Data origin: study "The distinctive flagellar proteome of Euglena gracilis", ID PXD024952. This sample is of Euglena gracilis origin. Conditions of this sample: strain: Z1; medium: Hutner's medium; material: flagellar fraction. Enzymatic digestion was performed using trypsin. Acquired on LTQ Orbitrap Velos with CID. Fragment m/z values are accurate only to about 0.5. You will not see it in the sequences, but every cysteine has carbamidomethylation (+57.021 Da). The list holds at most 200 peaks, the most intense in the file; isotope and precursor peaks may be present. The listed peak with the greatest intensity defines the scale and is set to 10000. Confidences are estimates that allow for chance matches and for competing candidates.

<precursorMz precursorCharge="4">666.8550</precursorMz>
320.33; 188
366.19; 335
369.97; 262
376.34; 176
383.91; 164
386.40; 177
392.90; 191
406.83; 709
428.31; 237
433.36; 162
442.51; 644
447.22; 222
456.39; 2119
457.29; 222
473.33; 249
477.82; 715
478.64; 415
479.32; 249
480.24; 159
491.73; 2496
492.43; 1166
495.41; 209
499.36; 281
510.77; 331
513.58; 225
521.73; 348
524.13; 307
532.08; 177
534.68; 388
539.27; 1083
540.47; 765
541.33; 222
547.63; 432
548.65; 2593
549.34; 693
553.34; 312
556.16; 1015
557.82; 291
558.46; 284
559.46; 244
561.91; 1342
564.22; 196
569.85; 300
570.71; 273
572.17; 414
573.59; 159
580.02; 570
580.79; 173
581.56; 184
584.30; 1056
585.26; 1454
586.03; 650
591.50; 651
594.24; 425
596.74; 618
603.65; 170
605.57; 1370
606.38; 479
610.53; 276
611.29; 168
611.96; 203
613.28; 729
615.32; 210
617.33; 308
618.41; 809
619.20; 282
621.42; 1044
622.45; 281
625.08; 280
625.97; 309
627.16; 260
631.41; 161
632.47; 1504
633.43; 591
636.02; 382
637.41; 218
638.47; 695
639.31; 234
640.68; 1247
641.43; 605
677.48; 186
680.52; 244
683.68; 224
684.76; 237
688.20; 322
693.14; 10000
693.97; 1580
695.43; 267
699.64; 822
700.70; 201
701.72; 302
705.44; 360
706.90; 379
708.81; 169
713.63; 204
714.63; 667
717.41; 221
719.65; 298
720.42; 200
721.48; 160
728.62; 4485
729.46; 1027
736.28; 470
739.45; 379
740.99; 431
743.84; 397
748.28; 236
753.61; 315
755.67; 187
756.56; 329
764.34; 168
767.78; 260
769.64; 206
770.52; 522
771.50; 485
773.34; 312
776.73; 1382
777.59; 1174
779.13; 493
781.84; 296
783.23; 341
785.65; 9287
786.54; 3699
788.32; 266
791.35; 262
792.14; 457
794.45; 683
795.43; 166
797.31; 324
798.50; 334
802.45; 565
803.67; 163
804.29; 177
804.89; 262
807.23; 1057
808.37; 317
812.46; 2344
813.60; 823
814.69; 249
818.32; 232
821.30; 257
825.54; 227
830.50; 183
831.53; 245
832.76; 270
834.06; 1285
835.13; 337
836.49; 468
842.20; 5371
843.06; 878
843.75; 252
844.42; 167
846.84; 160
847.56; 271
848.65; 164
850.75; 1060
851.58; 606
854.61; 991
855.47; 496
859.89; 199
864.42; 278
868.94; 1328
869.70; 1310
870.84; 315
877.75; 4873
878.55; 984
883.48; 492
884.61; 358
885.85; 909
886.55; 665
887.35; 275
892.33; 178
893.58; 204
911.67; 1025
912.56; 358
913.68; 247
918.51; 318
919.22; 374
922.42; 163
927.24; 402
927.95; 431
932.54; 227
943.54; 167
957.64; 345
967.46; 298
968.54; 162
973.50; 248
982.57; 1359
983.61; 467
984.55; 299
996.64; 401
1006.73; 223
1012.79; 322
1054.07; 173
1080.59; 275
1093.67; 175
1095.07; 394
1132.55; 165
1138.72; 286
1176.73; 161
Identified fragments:
  693.14 y13²⁺
  785.65 y15²⁺
  842.20 y16²⁺
  877.75 y17²⁺
  728.62 y14²⁺
  548.65 b10²⁺
  491.73 b9²⁺
  812.46 b7
  456.39 b8²⁺ or y13-H2O³⁺
  605.57 b11²⁺
  982.57 b9
  561.91 y16³⁺
  640.68 b12²⁺
  584.30 b5
  911.67 b8
  813.60 b7 isotope
  618.41 y18³⁺
  912.56 b8 isotope
Top candidate: NPKPFDIVAINAGSM[+15.9949]SPEQAAHLLK
Certainty: 99%
Alternative assignments: n/a
Formula: C118H190N32O36S; Share of listed intensity explained: 40%; Bond coverage: 7 of 24; Measured neutral mass: 2663.391 Da; Residues the ladder does not order: N1-F5, D6-I7, G13-K25